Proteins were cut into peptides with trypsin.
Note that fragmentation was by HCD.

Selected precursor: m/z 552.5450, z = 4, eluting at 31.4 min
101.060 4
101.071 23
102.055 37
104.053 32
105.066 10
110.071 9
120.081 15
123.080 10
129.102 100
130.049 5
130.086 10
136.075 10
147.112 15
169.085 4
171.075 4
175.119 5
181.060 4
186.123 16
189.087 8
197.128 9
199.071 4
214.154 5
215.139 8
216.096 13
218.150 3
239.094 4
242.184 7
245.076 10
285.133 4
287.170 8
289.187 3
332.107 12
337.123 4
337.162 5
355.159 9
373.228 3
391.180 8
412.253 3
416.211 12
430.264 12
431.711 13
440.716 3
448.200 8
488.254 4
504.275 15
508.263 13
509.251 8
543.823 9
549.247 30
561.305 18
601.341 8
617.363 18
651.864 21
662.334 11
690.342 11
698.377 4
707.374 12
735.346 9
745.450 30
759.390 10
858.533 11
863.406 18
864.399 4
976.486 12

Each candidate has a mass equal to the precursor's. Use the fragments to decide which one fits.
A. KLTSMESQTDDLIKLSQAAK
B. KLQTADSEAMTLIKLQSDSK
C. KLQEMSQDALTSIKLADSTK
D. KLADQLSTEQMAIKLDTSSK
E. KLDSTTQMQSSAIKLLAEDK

It is A, KLTSMESQTDDLIKLSQAAK.

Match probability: 0.99
Annotation: 101.07: Q immonium | 102.06: E immonium | 104.05: M immonium | 129.10: y1-H2O | 130.09: y1-NH3 | 147.11: y1 | 218.15: y2 | 242.18: b2 | 289.19: y3 | 332.11: internal TDD | 337.16: b6-NH3^2 | 373.23: y7^2 | 412.25: b4-H2O | 430.26: b4 | 504.28: y5 | 543.82: y10^2 | 561.31: b5 | 601.34: y11^2 | 617.36: y6 | 651.86: y12^2 | 690.34: b6 | 707.37: y13-NH3^2 | 745.45: y7 | 858.53: y8